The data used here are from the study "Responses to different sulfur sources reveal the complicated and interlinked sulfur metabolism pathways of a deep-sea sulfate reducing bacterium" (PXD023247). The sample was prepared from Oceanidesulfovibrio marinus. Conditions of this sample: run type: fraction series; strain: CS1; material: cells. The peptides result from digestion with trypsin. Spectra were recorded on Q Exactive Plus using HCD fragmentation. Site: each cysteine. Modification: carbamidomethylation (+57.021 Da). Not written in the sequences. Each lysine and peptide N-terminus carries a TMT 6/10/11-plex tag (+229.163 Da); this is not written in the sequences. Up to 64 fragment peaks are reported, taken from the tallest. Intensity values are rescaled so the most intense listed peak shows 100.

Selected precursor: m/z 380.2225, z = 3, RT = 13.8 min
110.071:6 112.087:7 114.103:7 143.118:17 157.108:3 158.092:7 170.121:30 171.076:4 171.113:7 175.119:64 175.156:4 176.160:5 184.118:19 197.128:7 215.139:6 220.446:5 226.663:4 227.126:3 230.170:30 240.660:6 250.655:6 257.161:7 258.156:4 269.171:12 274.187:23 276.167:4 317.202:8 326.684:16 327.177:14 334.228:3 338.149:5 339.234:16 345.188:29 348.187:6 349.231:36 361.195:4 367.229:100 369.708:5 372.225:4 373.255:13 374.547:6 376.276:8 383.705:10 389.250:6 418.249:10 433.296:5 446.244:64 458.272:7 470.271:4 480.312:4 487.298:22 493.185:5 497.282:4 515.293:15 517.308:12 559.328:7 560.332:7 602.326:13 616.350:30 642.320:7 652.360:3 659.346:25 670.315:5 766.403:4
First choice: HLGDNVVR
How sure: confident, 99%
Runners-up: none
Modifications: only the fixed ones
Elemental formula: C46[13C]4H84N15[15N]O14
Error: -0.1 ppm
Matched intensity: 54%
Protein: ATP synthase subunit beta (atpD, A0A6P1ZNR4)
Location: 52-59
Fragment assignments: 367.229 is b1, 175.119 is y1, 230.170 is cleaved tag, 659.346 is y6, 274.187 is y2, 487.298 is y4, 184.118 is b1^2+, 143.118 is int LG-CO, 326.684 is b4^2+, 339.234 is a1, 373.255 is y3, 602.326 is y5, 269.171 is b3^2+, 383.705 is b5^2+, 158.092 is y1-NH3, 642.320 is y6-NH3, 257.161 is y2-NH3, 171.113 is int LG, 112.087 is imm. R-NH3, 240.660 is b2^2+, 110.071 is imm. H, 374.547 is parent-NH3^3+, 766.403 is b5, 470.271 is y4-NH3, 480.312 is b2, 157.108 is y1-H2O, 652.360 is b4